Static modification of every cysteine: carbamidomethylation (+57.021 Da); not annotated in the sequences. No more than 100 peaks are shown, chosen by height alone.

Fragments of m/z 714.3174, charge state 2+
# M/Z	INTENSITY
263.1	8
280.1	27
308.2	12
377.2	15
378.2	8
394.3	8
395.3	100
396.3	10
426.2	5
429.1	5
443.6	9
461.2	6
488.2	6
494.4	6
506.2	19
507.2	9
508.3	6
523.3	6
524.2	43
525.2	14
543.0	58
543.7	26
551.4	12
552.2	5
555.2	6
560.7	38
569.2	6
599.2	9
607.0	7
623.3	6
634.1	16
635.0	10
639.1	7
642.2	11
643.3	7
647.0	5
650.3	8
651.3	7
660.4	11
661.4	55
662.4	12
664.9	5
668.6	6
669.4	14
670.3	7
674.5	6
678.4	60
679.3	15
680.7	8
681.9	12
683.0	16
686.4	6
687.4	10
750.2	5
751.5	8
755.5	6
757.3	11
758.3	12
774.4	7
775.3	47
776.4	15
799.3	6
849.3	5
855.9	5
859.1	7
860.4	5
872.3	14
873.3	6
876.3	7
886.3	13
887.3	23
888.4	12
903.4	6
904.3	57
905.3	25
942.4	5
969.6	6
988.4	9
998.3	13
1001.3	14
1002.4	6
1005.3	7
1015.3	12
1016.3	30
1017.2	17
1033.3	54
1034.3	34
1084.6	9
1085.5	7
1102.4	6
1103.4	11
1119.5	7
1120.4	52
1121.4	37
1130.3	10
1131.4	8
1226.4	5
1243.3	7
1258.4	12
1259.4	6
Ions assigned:
395.3,y3
661.4,y5
775.3,y6
1120.4,y9
560.7,y9++
308.2,b2
1130.3,b9
757.3,y6-H2O
758.3,y6-NH3
1103.4,y9-NH3
750.2,b6-NH3
1015.3,b8-H2O
1226.4,b10-NH3
876.3,a7
1005.3,a8
280.1,a2 or y2-H2O
377.2,y3-H2O or b3-H2O
506.2,b4-H2O or y4-H2O
524.2,y4 or b4
886.3,b7-H2O or y7-H2O
887.3,y7-NH3 or b7-NH3
904.3,y7 or b7
1033.3,b8 or y8
396.3,y3 iso1
662.4,y5 iso1
776.4,y6 iso1
1121.4,y9 iso1
1131.4,b9 iso1
Peptide call: CFSEENHEPLR(+10)
Probability correct: 99%
Mods: a heavy SILAC label on R11; Molecular formula: C53[13C]6H88N14[15N]4O21S; Monoisotopic mass: 1426.6175 Da; Precursor mass error: +1.9 ppm; Intensity explained: 48%; From protein: Vacuolar protein sorting-associated protein 35 (VPS35, Q96QK1); Precursor neutral mass: 1426.620 Da; Order not fixed by the main ion series: C1-F2, S3-E5, H7-E8, L10-R11

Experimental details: Sample: Homo sapiens. Conditions of this sample: strain: RPE-1; material: cell lysate; extract: GFP nanotrap immunoprecipitation; silac channels: GFP (light), GFP-SNX3 (medium), GFP-SNX12 (heavy). Digestion was done with trypsin. Instrument = LTQ Orbitrap Velos; fragmentation = CID. Fragment m/z values are accurate only to about 0.5.